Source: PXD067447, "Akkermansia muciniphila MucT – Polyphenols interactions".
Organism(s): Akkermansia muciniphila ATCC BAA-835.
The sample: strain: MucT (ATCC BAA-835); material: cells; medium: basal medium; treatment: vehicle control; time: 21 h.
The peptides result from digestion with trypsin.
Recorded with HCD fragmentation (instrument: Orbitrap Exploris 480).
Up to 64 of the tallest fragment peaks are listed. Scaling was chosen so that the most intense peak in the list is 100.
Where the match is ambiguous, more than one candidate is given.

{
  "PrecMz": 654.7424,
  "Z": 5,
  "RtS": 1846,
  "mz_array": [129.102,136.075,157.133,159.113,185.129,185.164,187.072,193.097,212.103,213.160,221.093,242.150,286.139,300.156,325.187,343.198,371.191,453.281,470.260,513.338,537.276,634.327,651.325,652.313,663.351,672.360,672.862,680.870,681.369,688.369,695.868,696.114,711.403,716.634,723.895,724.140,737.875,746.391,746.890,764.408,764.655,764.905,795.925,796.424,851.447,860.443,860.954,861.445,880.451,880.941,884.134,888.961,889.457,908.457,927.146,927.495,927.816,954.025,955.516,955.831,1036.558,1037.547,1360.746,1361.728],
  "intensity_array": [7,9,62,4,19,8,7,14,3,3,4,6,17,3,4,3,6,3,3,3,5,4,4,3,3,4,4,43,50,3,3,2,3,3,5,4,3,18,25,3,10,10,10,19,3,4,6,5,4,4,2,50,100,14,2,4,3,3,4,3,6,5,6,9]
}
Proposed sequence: GYSVNAASEGKDALGEVTVHVDFGQPKPIVGK
Certainty: about even
Close rivals: -
Precursor neutral mass: 3268.676 Da
Annotated peaks:
* 513.338 = y5
* 711.403 = y13^2+
* 954.025 = y18^2+
* 221.093 = b2 +GY
* 129.102 = y1-18
* 193.097 = a2
* 651.325 = p-17^5+
* 136.075 = immonium Y